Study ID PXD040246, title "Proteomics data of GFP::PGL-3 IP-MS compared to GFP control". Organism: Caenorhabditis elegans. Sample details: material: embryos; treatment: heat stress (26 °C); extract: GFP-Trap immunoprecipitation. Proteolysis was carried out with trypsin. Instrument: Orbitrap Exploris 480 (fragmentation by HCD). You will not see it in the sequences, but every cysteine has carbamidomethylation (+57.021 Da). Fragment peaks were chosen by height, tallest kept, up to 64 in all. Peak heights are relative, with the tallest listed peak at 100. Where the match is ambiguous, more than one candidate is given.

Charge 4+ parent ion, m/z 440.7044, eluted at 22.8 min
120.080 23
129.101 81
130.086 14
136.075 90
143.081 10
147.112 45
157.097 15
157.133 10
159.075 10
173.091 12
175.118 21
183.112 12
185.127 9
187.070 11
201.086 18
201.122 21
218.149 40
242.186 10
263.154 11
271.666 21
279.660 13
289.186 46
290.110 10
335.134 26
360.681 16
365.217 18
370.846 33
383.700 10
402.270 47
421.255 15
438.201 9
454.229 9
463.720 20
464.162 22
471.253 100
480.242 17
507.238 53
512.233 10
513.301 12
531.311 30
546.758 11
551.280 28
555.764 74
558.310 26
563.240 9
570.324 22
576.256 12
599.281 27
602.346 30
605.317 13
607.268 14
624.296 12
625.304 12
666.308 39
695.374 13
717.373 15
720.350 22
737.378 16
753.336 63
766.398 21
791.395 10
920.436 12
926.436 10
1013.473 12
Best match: NGYEVSPSCAHHFVR
Assignment confidence: secure
Modifications: only the fixed ones; Calculated monoisotopic mass: 1758.7896 Da; Share of listed intensity explained: 33%; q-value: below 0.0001; Protein match: Proteasome subunit beta type-2 (pbs-4, P91477); Order not fixed by the main ion series: N1-Y3, E4-V5, F13-V14
Identified fragments: y1 = 175.118 | y3 = 421.255 | y4 = 558.310 | y4++ = 279.660 | y5 = 695.374 | y6 = 766.398 | y7 = 926.436 | y7++ = 463.720 | y8 = 1013.473 | y8++ = 507.238 | y9++ = 555.764 | y9+++ = 370.846 | y10++ = 599.281 | b3 = 335.134 | b5 = 563.240 | y9-H2O++ = 546.758 | imm. F = 120.080 | imm. Y = 136.075